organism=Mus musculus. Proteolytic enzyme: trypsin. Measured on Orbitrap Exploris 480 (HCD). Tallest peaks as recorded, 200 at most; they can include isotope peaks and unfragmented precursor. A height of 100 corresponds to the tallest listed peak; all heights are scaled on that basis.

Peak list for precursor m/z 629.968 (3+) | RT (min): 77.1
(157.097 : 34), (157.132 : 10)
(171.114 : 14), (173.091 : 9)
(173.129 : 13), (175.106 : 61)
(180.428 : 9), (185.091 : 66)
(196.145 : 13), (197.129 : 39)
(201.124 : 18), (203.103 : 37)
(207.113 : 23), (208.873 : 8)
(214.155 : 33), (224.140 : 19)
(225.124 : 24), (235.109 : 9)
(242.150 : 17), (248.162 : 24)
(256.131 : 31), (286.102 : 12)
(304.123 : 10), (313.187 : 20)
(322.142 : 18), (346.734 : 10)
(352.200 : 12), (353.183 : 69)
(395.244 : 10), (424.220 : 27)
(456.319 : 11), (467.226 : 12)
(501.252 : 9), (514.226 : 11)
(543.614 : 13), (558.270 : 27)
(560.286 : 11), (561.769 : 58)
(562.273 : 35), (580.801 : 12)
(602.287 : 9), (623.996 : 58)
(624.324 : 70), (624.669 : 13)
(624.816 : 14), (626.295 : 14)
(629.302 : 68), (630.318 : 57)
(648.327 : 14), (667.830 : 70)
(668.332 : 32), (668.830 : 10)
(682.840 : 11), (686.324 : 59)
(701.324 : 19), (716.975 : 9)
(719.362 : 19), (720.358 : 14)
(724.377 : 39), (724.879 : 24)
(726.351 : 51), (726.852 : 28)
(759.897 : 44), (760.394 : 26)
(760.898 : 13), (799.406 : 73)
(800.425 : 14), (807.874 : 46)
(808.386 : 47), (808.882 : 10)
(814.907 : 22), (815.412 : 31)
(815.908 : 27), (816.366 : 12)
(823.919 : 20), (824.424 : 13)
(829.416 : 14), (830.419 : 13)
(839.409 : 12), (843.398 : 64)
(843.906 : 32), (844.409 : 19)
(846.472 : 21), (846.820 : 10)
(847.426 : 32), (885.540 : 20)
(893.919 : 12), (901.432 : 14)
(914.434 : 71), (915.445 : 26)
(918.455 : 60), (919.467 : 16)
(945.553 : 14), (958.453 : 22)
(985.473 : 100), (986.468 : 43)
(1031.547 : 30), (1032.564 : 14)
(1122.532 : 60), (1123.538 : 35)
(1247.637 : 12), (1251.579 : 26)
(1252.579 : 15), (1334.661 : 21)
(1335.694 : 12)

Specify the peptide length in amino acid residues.
Its length is 17 residues.

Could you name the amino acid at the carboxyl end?
That is arginine (R).

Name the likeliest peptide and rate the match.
{"TTAYSLEHADLGAGYYR": "confident, 99%"}

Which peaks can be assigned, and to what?
501.252 [y3 +YYR]; 558.270 [y4 +G]; 686.324 [y6 +GA]; 799.406 [y7 +L]; 914.434 [y8 +D]; 985.473 [y9 +A]; 1122.532 [y10 +H]; 561.769 [y10++]; 1251.579 [y11 +E]; 626.295 [y11++]; 682.840 [y12++ +L]; 726.351 [y13++ +S]; 807.874 [y14++ +Y]; 843.398 [y15++ +A]; 893.919 [y16++ +T]; 203.103 [b2 +TT]; 185.091 [b2-H2O]; 256.131 [b3-H2O]; 175.106 [a2]; 242.150 [LGA internal]; 322.142 [AYS internal]; 467.226 [SLEH internal]; 562.273 [y10++ iso1]; 726.852 [y13++ iso1]; 843.906 [y15++ iso1]; 844.409 [y15++ iso2]; 915.445 [y8 iso1]; 986.468 [y9 iso1]; 1123.538 [y10 iso1]; 1252.579 [y11 iso1]

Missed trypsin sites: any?
The peptide contains none.

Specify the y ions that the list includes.
y3, y4, y6, y7, y8, y9, y10, y11, y12, y13, y14, y15 and y16.